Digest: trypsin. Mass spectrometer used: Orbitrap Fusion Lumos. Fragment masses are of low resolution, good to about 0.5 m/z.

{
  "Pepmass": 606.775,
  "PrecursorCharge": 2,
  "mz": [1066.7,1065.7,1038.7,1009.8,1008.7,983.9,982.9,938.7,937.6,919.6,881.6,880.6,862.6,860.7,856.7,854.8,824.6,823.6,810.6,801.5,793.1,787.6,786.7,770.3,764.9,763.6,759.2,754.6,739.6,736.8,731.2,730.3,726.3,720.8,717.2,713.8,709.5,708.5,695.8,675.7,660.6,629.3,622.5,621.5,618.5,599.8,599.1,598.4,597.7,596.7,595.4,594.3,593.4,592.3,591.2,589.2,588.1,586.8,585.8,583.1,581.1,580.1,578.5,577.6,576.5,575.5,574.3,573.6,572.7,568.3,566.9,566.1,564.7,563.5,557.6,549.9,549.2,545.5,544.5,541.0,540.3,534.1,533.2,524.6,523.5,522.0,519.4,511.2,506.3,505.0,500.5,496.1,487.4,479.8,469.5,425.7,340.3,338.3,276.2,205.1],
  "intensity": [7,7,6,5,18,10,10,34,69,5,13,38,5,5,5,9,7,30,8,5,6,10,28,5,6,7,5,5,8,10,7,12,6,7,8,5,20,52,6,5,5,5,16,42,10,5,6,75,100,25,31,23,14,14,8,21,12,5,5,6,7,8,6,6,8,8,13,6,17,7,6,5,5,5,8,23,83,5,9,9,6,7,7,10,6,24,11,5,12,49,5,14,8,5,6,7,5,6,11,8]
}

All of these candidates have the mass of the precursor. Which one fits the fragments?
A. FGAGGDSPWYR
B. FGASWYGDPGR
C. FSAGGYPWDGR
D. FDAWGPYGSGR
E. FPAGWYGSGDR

The answer is FGAGGDSPWYR, option A. Tally of matched b and y ions: 16 for A, 11 for B, 6 for C, 4 for D and 3 for E.

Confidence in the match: firm, 99%
Annotated peaks:
  597.7 p-H2O²⁺
  937.6 y8
  708.5 y5
  505.0 y9²⁺
  621.5 y4
  880.6 y7
  938.7 y8 isotope
  823.6 y6
  709.5 y5 isotope
  1008.7 y9
  622.5 y4 isotope
  592.3 b7
  574.3 b7-H2O
  881.6 y7 isotope
  276.2 b3
  524.6 y3 or y10-H2O²⁺
  487.4 b6-H2O
  824.6 y6 isotope
  1065.7 y10
  1038.7 b10
  338.3 y2
  1009.8 y9 isotope
  862.6 y7-H2O
  919.6 y8-H2O